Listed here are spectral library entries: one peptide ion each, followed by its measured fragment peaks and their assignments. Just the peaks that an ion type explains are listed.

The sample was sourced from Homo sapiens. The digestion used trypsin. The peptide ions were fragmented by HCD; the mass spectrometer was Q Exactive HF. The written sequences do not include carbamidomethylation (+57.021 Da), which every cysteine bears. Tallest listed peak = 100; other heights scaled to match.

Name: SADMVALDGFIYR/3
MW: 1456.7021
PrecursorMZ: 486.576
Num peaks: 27
104.053 4 imm(M)
112.087 2 imm(R-NH3)
120.081 100 imm(F)
131.082 8 a2
136.076 2 imm(Y)
141.066 19 b2-H2O
158.093 9 y1-NH3
159.077 6 b2
175.119 23 y1
274.103 13 b3
320.123 2 internal DGF
321.156 3 y2-NH3
338.182 11 y2
346.143 4 internal DMV
387.132 2 b4-H2O
405.145 6 b4
451.267 17 y3
504.210 5 b5
575.250 4 b6
598.336 5 y4
655.356 23 y5
752.377 5 y6-H2O
753.365 3 y6-NH3
770.387 21 y6
865.461 2 y7-H2O
883.465 4 y7
954.506 4 y8
Match confidence: 99%

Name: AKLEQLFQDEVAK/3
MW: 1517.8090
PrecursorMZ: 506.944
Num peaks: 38
101.071 11 imm(Q)
102.056 11 imm(E)
120.081 90 imm(F)
129.103 34 y1-H2O
130.087 8 y1-NH3
147.113 16 y1
159.113 3 y3^2
182.130 4 b2-H2O
183.113 10 b2-NH3
200.139 9 b2
201.124 100 y2-NH3
215.140 5 internal LE-CO
217.082 5 internal DE-CO
218.150 10 y2
229.118 22 internal EV
233.165 8 internal LF-CO
243.135 4 internal LE
245.077 3 internal DE
261.159 3 internal LF
285.670 6 b5^2
317.219 7 y3
344.147 3 internal DEV
371.194 5 internal LEQ
373.136 5 internal QDE
389.218 3 internal QLF
391.161 3 internal FQD
407.233 7 b7-NH3^2
424.258 5 b4-H2O
446.263 5 y4
466.739 3 y8-NH3^2
472.201 3 internal QDEV
553.299 6 b5-NH3
561.289 14 y5
671.337 6 y6-H2O
672.321 15 y6-NH3
683.410 16 b6
689.346 25 y6
836.416 11 y7
Match confidence: 99%

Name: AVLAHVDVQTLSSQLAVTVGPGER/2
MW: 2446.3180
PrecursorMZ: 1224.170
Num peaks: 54
110.072 30 imm(H)
171.113 10 b2
173.128 10 internal LS-CO
175.119 26 y1
201.123 10 internal LS
237.136 8 internal HV
284.197 23 b3
352.163 11 internal HVD
355.234 12 b4
423.200 8 internal AHVD
451.229 7 internal HVDV
458.237 19 y4
464.298 41 a5
492.293 97 b5
515.257 95 y5
563.367 24 a6
591.362 92 b6
614.328 19 y6
706.390 59 b7
715.372 92 y7
777.460 13 a8
805.457 64 b8
814.443 26 y8
871.472 11 y17^2
885.479 45 y9
933.518 41 b9
998.569 17 y10
1016.543 14 b10-H2O
1034.561 23 b10
1047.056 52 y20^2
1082.570 15 y21^2
1126.619 14 y11
1129.641 15 b11-H2O
1130.630 10 b11-NH3
1139.125 8 y22^2
1147.646 15 b11
1213.649 24 y12
1215.169 31 precursor-H2O^2
1215.669 53 precursor-NH3^2
1234.675 17 b12
1300.694 69 y13
1413.768 45 y14
1514.812 62 y15
1562.851 24 b15
1633.879 16 b16
1634.874 17 b16 13C
1642.867 73 y16
1732.956 31 b17
1741.946 44 y17
1838.948 8 y18-H2O
1856.977 100 y18
1915.044 17 b19-H2O
1956.039 59 y19
2093.104 12 y20
Match confidence: 99%

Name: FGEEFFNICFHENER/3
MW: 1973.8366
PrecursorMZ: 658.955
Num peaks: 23
102.056 10 imm(E)
110.072 7 imm(H)
120.081 100 imm(F)
133.044 4 imm(C(cam))
175.120 9 y1
177.103 20 a2
205.098 21 b2
265.120 3 y4-H2O^2
316.116 6 internal GEE
334.141 5 b3
409.187 3 internal FFN
418.208 3 y3
463.181 3 b4
547.249 5 y4
609.769 4 y9^2
683.307 7 y10^2
684.303 11 y5
756.841 5 y11^2
813.362 3 y6-H2O
821.368 3 y12^2
831.370 11 y6
1218.547 6 y9
1365.606 3 y10
Match confidence: 99%